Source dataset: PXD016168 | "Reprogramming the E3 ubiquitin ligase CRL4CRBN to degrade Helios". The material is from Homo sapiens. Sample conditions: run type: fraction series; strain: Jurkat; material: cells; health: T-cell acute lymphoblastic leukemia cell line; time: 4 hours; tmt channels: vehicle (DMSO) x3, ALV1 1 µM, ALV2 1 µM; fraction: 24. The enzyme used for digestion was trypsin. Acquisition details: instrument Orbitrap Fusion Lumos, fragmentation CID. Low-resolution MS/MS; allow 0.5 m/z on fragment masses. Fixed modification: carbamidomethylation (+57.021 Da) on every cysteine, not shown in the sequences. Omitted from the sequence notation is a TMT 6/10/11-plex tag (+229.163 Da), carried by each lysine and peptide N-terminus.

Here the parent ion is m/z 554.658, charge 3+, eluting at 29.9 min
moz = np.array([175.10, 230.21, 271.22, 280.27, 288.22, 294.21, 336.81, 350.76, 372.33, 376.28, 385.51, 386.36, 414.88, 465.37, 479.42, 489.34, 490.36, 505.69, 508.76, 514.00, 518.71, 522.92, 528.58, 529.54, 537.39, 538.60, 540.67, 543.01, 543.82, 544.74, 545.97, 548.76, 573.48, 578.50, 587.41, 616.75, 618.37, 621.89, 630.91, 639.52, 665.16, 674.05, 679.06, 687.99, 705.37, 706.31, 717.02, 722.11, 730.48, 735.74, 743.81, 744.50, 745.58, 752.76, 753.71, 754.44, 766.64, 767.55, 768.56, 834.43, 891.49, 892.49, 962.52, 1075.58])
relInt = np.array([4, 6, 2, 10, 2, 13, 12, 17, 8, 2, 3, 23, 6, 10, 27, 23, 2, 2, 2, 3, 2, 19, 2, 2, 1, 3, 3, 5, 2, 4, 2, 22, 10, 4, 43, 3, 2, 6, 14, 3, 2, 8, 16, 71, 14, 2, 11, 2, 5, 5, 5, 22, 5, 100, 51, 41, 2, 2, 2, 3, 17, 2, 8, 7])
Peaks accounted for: y(1) = 175.10, y(2) = 288.22, y(4) = 489.34, y(5) = 618.37, y(6) = 705.37, y(7) = 834.43, y(8) = 891.49, y(9) = 962.52, y(10) = 1075.58, b(1)²⁺ = 294.21, b(2)²⁺ = 350.76, b(3)²⁺ = 386.36, b(4)²⁺ = 414.88, b(5)²⁺ = 479.42, b(6)²⁺ = 522.92, b(8)²⁺ = 630.91, b(9)²⁺ = 687.99, b(10)²⁺ = 744.50, y(2)-NH3 = 271.22, b(6)-H2O²⁺ = 514.00, b(7)-H2O²⁺ = 578.50, b(8)-H2O²⁺ = 621.89, b(9)-H2O²⁺ = 679.06, b(7)²⁺ or b(1) = 587.41, precursor-H2O³⁺ = 548.76, y(4)+i = 490.36, y(6)+i = 706.31, y(8)+i = 892.49
Assignment: KLAGESESNLR - near certain
PTMs: only the fixed ones; Bond coverage: 10 of 10; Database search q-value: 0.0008; From protein: Transitional endoplasmic reticulum ATPase (VCP, P55072); Position in protein: 277-287; Neutral mass: 1660.952 Da; Peptide ends: one end was not made by the enzyme